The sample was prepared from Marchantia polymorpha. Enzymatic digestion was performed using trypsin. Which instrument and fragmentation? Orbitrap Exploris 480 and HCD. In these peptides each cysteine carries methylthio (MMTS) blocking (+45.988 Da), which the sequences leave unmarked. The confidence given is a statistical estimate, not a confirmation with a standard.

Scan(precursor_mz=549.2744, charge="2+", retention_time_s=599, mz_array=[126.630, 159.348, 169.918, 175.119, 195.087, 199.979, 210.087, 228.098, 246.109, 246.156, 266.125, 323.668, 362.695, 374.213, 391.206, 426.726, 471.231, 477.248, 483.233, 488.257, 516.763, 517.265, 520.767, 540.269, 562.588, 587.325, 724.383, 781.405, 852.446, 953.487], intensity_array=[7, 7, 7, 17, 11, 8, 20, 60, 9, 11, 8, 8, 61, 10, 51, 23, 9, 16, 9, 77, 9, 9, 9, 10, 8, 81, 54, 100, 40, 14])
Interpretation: GSTAGHVNQAR
Confidence: 99%
Elemental formula: C43H72N18O16
Calculated mass: 1096.5374 Da
Precursor mass error: -2.8 ppm
Matched intensity: 88%
Residues the ladder does not order: none
Interpreted peaks: {"y1": 175.119, "internal-GH": 195.087, "b3-H2O": 228.098, "b3": 246.109, "y2": 246.156, "internal-AGH": 266.125, "y6++": 362.695, "y3": 374.213, "y7++": 391.206, "y8++": 426.726, "y4-NH3": 471.231, "y9++": 477.248, "y4": 488.257, "y10++": 520.767, "precursor-H2O++": 540.269, "y5": 587.325, "y6": 724.383, "y7": 781.405, "y8": 852.446, "y9": 953.487}